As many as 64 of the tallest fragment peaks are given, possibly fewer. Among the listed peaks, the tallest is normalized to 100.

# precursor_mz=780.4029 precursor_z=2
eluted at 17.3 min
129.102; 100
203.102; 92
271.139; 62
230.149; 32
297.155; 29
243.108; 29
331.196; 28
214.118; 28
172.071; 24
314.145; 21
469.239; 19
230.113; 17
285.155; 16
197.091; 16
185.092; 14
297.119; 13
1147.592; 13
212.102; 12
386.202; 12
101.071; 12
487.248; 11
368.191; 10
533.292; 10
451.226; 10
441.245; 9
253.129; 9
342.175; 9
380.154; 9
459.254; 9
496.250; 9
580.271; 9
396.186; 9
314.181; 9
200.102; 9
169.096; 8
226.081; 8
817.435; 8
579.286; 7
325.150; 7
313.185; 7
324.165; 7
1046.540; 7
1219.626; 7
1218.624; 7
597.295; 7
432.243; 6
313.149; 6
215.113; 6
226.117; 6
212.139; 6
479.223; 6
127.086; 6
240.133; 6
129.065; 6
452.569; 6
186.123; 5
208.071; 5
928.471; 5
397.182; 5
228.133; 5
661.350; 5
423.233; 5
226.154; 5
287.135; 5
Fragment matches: 203.102 [y2 +PS]; 331.196 [y3 +K]; 432.243 [y4 +T]; 533.292 [y5 +T]; 661.350 [y6 +Q]; 817.435 [y8 +GV]; 1046.540 [y10 +TQ]; 1147.592 [y11 +T]; 1218.624 [y12 +A]; 214.118 [b2 +VN]; 271.139 [b3 +G]; 342.175 [b4 +A]; 185.092 [y2-18]; 313.185 [y3-18]; 928.471 [y9-17]; 197.091 [b2-17]; 253.129 [b3-18]; 324.165 [b4-18]; 325.150 [b4-17]; 396.186 [b5-17]; 496.250 [b6-18]; 597.295 [b7-18]; 186.123 [a2]; 314.181 [a4]; 129.065 [internal-GA]; 172.071 [internal-NG]; 200.102 [internal-GAA]; 212.102 [internal-TQ-18]; 212.139 [internal-TK-18]; 226.154 [internal-KP]; 228.133 [internal-VQ]; 230.113 [internal-TQ]; 230.149 [internal-TK]; 243.108 [internal-NGA]; 285.155 [internal-QGV]; 287.135 [internal-TQG]; 314.145 [internal-NGAA]; 386.202 [internal-TQGV]; 459.254 [internal-QTTK]; 101.071 [imm Q]; 1219.626 [y12 13C]
Match: VNGAATTQGVQTTKPS [99%]
Formula: C64H110N20O25
Theoretical neutral mass: 1558.7951 Da
Mass error: -2.5 ppm
Intensity explained: 67%
Cleavages seen: 11 of 15
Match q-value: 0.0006
Taxon: Equus caballus
Peptide ends: one end was not made by the enzyme
Order taken from the database: V1-N2, T7-Q8, G9-V10, P15-S16

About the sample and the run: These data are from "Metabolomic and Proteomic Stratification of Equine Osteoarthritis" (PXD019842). Species: Equus caballus. Conditions of this sample: material: synovial fluid; extract: ProteoMiner depleted. Digestion enzyme: trypsin. Mass spectrometer: Q Exactive.